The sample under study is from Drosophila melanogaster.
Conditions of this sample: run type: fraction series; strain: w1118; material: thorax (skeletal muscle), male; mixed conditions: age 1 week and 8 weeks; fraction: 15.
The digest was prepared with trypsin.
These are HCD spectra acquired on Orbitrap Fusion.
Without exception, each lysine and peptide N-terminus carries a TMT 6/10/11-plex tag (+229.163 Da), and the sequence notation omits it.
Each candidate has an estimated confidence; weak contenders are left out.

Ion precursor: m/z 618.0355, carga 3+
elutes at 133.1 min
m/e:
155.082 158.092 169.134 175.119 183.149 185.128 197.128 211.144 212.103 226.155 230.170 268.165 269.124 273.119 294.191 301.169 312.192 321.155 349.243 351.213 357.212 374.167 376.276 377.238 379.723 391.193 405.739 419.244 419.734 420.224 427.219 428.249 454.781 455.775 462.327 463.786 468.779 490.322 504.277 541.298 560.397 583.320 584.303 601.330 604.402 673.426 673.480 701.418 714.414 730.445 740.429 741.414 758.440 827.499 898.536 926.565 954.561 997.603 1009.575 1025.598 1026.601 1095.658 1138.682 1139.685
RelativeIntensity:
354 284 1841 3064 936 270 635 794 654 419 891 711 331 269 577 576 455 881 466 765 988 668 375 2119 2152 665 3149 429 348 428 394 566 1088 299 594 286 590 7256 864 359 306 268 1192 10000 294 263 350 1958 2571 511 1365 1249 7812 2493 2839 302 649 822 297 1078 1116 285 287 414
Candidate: FLPNGPVALLPLTDR, 99%
Monoisotopic mass: 1851.0821 Da; Explained intensity: 84%; Bond coverage: 12 of 14; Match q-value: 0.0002; Protein match: Ubiquinone biosynthesis monooxygenase COQ6, mitochondrial (Coq6, Q9VMQ5); Location: 261-275; Precursor neutral mass: 1851.085 Da; Stretches of unproven order: P3-N4, T13-D14
Peak labels: [(155.082, "internal-GP"), (158.092, "y1-NH3"), (169.134, "internal-PV-CO"), (175.119, "y1"), (183.149, "internal-LP-CO"), (185.128, "internal-AL"), (197.128, "internal-PV"), (211.144, "internal-LP"), (212.103, "internal-PN"), (230.170, "whole tag"), (268.165, "internal-PVA"), (269.124, "internal-PNG"), (273.119, "y2-NH3"), (301.169, "y5++"), (312.192, "internal-PLT"), (349.243, "a1"), (374.167, "y3-NH3"), (377.238, "b1"), (391.193, "y3"), (405.739, "y7-NH3++"), (427.219, "internal-PLTD"), (462.327, "a2"), (490.322, "b2"), (504.277, "y4"), (583.320, "y5-H2O"), (584.303, "y5-NH3"), (601.330, "y5"), (673.426, "a4"), (701.418, "b4"), (714.414, "y6"), (730.445, "a5"), (740.429, "b5-H2O"), (741.414, "b5-NH3"), (758.440, "b5"), (827.499, "y7"), (898.536, "y8"), (926.565, "a7"), (954.561, "b7"), (997.603, "y9"), (1025.598, "b8"), (1026.601, "b8 isotope"), (1138.682, "b9")]